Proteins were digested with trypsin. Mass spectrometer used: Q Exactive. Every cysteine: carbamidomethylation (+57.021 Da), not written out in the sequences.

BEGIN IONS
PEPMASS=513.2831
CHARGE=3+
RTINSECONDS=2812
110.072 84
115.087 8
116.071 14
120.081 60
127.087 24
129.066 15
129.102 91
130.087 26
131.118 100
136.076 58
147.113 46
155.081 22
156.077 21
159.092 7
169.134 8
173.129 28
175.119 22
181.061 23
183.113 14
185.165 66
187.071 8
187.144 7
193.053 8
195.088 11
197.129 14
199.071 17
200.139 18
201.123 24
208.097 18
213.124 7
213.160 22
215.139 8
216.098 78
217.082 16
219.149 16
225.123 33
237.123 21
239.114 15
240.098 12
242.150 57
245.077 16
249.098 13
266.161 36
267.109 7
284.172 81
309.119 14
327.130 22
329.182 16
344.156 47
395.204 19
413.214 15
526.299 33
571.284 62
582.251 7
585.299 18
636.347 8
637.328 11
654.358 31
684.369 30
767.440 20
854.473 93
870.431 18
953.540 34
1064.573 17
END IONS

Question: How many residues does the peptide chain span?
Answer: Its length is 13 residues.

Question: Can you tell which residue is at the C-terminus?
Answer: K, lysine.

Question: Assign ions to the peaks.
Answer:
110.072 imm. H
129.102 y_1-18
130.087 y_1-17
147.113 y_1
225.123 b_2-17
242.150 b_2
266.161 y_2-18
284.172 y_2
329.182 b_3
344.156 QSQ internal
395.204 y_3-18
413.214 y_3
526.299 y_4
585.299 b_5
636.347 y_5-18
637.328 y_5-17
654.358 y_5
684.369 b_6
767.440 y_6
854.473 y_7
953.540 y_8
1064.573 y_9-17

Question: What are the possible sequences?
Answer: LQSQQVSLQLEHK, probability 99%

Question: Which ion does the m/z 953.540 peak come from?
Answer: You are looking at y_8 at m/z 953.540, which corresponds to the last 8 residues (VSLQLEHK), charge 1+.

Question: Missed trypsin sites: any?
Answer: None.

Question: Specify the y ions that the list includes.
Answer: y1, y2, y3, y4, y5, y6, y7 and y8.